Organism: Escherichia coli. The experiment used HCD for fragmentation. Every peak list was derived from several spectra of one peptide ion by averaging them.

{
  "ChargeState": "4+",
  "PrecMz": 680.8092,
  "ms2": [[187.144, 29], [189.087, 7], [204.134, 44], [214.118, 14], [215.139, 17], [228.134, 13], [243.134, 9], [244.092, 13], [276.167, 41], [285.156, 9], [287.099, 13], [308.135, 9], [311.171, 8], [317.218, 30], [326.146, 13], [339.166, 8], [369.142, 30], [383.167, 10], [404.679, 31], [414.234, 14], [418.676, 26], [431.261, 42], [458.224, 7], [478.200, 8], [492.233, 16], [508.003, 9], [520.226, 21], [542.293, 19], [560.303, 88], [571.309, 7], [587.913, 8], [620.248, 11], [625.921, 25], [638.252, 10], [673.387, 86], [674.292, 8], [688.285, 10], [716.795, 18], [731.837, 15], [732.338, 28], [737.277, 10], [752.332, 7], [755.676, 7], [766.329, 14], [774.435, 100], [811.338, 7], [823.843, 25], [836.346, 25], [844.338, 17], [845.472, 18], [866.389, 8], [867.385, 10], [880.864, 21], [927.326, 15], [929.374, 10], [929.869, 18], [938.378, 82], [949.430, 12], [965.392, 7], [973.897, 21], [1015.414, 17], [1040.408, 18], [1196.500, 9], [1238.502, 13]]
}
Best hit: TSHGHC(cam)GVLC(cam)EHGVDNDATLENLGK 0.99
Organism: Escherichia coli
Stretches of unproven order: T1-S2, C6-G7, C10-E11, G24-K25
Fragment annotation:
774.435	y7
560.303	y5
673.387	y6
938.378	b17(2+)
204.134	y2
431.261	y4
317.218	y3
369.142	b7(2+)
187.144	int TL-28
418.676	b8(2+)
836.346	b8
823.843	b15(2+)
625.921	b17(3+)
973.897	b18(2+)
520.226	b5
880.864	b16(2+)
542.293	y5-18
845.472	y8
716.795	b13(2+)
929.869	b17-17(2+)
1015.414	b19-18(2+)
215.139	int TL
492.233	a5
766.329	b14(2+)
414.234	y4-17
244.092	int EN
326.146	b3
228.134	int NL
1238.502	b11
949.430	b9
737.277	b7
688.285	b12(2+)
383.167	b4
929.374	b17-18(2+)
285.156	int NLG
308.135	b3-18
243.134	int LE
478.200	b13(3+)
189.087	b2
965.392	b18-17(2+)
458.224	int TLEN